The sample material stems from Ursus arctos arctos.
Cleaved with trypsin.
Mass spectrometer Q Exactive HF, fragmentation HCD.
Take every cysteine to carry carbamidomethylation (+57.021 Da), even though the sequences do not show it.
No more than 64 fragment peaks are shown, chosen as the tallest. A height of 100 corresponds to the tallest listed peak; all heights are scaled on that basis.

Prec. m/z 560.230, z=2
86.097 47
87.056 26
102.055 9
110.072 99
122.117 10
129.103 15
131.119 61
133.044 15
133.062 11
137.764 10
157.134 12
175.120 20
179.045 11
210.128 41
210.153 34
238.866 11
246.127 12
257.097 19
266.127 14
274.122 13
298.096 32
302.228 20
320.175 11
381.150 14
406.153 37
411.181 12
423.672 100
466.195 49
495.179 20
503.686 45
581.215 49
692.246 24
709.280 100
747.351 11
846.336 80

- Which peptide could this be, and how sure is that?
  - LCHQDMCR [99%]

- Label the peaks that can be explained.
  86.097,imm L/I
110.072,imm H
133.044,imm C(cam)
175.120,y1
246.127,a2
266.127,int. HQ
274.122,b2
298.096,int. CH
381.150,int. HQD
411.181,b3
423.672,y6++
466.195,y3
495.179,y7-NH3++
503.686,y7++
581.215,y4
692.246,y5-NH3
709.280,y5
846.336,y6

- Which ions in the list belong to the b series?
  b2 and b3.

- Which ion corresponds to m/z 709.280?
  It is y5 at m/z 709.280: the last 5 residues (QDMCR), charge 1+.

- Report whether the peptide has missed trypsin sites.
  Missed cleavages: none.

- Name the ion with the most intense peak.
  m/z 423.672 is assigned as y6++, that is, the last 6 residues (HQDMCR), charge 2+.